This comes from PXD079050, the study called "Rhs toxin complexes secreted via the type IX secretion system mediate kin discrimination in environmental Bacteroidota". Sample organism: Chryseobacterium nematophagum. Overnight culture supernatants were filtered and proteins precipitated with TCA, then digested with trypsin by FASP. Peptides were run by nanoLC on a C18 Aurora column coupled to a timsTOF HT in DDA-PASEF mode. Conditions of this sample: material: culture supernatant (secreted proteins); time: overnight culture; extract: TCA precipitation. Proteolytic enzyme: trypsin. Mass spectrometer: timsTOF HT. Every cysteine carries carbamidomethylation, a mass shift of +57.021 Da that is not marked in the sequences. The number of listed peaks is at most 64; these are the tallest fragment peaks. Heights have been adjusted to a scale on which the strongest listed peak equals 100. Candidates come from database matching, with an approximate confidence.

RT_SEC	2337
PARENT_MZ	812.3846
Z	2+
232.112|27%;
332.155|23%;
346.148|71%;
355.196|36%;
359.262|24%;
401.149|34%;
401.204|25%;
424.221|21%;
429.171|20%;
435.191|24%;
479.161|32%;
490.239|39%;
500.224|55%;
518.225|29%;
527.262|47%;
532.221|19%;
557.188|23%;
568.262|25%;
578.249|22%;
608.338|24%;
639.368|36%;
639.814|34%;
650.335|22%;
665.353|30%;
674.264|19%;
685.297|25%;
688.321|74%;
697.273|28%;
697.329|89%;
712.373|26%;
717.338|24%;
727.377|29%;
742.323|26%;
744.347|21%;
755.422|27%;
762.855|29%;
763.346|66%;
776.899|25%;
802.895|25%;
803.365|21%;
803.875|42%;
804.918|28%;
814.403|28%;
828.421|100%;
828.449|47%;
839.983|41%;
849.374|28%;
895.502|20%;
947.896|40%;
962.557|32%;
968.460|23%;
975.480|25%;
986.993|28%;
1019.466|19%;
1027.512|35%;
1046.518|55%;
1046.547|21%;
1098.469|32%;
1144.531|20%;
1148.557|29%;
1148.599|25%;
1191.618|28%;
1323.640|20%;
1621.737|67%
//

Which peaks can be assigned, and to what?
527.262 → y4
727.377 → y6 +LS
828.421 → y7 +T
975.480 → y8 +F
1046.518 → y9 +A
639.814 → y11^2+ +MT
697.329 → y12^2+ +D
762.855 → y13^2+ +M
346.148 → b3 +VMD
688.321 → y12-H2O^2+
803.365 → precursor-H2O^2+
803.875 → precursor-NH3^2+

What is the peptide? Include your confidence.
VMDMTAFTLSHENK
Match confidence: 99%

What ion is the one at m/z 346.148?
The peak at m/z 346.148 is assigned to b3, which represents the first 3 residues (VMD), charge 1+.

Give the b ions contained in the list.
b3.

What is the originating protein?
Uridylate kinase (pyrH, A0A3M7TFI6), residues 193 to 206.

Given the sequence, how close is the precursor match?
The theoretical m/z is 812.3789, which gives an error of +7.0 ppm.